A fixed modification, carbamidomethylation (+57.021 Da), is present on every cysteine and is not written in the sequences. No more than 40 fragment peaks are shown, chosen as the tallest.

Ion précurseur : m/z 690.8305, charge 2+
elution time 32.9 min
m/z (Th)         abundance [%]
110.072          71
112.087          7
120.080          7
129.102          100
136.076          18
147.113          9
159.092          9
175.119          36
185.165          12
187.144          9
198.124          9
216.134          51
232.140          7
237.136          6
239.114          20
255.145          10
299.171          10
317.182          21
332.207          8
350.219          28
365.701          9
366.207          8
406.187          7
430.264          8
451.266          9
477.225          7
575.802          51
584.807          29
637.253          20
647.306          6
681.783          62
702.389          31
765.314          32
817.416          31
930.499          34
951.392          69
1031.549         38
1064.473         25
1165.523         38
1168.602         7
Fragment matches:
- Imm-R-17, 112.09
- Imm-W, 159.09
- y1, 175.12
- b2-18, 198.12
- b2, 216.13
- b3-18, 299.17
- b3, 317.18
- y3, 406.19
- b4, 430.26
- y4, 477.23
- y5, 637.25
- y6, 765.31
- y7, 951.39
- y8, 1064.47
- y9, 1165.52
Leading candidate: SKTIWQCAACR
How sure: confident
Modifications: only the fixed ones
Mass error: +1.9 ppm
Matched intensity: 36%
Cleavages seen: 8 of 10

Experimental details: Sample origin: Moorella thermoacetica ATCC 39073. Sample conditions: strain: ATCC 39073; material: spores; treatment: sporulation at 55 °C; medium: meat liver agar; extract: total spore protein extract. The enzyme used for digestion was trypsin. Instrument: Exactive Plus (fragmentation by HCD).